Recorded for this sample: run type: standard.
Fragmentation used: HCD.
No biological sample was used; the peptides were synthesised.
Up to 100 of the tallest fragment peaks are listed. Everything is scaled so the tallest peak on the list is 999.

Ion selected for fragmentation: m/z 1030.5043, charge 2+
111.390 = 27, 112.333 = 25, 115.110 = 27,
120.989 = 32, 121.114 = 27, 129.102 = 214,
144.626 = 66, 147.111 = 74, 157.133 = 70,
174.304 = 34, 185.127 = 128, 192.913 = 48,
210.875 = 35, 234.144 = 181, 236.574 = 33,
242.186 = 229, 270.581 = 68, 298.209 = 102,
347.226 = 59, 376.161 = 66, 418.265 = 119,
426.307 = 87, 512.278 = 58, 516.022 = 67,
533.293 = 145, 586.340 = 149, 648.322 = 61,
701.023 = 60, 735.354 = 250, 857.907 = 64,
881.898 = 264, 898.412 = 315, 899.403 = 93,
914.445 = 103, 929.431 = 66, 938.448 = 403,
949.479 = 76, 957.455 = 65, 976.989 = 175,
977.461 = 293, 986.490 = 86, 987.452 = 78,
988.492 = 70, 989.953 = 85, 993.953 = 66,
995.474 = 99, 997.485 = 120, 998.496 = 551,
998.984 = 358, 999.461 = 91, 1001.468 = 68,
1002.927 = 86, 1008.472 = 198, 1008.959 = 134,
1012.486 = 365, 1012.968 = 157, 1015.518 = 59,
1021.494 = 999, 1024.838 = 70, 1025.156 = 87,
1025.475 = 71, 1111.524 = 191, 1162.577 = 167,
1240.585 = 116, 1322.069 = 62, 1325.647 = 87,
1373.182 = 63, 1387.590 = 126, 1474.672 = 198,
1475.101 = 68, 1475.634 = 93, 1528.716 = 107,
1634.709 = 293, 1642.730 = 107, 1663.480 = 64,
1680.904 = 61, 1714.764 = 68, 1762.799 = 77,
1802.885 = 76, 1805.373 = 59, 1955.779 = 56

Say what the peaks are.
precursor-18(2+) = 1021.494, y16(2+) = 938.448, y8 = 898.412, y14 = 1634.709, y15(2+) = 881.898, y7 = 735.354, internal LK = 242.186, y1-18 = 129.102, y13 = 1474.672, y10 = 1111.524, y2 = 234.144, b10 = 1162.577, b5 = 586.340, y5 = 533.293, b2 = 185.127, y9 = 997.485, y4 = 418.265, y11 = 1240.585, b14 = 1642.730, b3 = 298.209, b4 = 426.307, b11 = 1325.647, y17-17(2+) = 986.490, y15 = 1762.799, b8 = 949.479, y1 = 147.111, a2 = 157.133, y16-18(2+) = 929.431, b17(2+) = 957.455, y6 = 648.322, y3 = 347.226

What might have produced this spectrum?
#1 AILKC[Carbamidomethyl]SFENVYSDDALSK (confidence 0.99)